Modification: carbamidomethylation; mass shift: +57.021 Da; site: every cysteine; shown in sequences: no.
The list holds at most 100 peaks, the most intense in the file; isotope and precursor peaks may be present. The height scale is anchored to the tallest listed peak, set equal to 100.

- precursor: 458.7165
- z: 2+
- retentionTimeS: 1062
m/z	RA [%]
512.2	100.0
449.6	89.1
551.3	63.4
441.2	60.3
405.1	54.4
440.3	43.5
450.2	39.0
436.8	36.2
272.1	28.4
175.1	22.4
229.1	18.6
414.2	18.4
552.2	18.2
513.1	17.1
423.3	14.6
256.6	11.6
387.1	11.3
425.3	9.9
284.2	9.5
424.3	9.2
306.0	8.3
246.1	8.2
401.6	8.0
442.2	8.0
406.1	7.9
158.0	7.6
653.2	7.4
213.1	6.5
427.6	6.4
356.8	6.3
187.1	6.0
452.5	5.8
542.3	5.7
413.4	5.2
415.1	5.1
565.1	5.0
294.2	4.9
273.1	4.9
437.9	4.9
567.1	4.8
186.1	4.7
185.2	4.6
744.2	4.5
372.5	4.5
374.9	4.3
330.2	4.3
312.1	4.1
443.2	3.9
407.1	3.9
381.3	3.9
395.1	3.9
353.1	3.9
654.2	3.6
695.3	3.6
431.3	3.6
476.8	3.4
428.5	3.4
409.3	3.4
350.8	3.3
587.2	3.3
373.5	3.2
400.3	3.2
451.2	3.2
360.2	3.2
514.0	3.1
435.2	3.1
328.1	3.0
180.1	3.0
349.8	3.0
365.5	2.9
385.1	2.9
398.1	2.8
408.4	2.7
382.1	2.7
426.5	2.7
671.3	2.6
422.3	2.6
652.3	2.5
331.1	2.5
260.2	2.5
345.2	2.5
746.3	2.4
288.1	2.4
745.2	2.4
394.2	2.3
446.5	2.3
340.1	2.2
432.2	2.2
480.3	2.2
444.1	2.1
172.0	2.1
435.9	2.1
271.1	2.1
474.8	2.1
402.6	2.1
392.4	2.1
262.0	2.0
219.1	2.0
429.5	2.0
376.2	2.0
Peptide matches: {"VSW(diox)HEAR": "high"}
Modified residues: dioxidation on W3
Calculated monoisotopic mass: 915.4199 Da
Precursor mass error: -1.6 ppm
Taxon: Escherichia coli
Measured neutral mass: 915.418 Da
Explained peaks: 175.1 (y1); 187.1 (b2); 229.1 (y2-NH3); 246.1 (y2); 256.6 (y4 2+); 387.1 (b3-H2O); 405.1 (b3); 406.1 (b3 M+1); 449.6 (prec-H2O 2+); 512.2 (y4); 513.1 (y4 M+1); 542.3 (b4); 653.2 (b5-H2O); 654.2 (b5-H2O M+1); 671.3 (b5)

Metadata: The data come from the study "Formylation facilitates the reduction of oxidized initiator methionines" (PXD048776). The sample comes from Escherichia coli. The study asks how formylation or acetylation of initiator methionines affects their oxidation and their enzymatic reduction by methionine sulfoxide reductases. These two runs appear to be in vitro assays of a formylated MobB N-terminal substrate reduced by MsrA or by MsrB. The digesting enzyme was trypsin. Precursors were fragmented using CID. Low-resolution MS/MS; allow 0.5 m/z on fragment masses.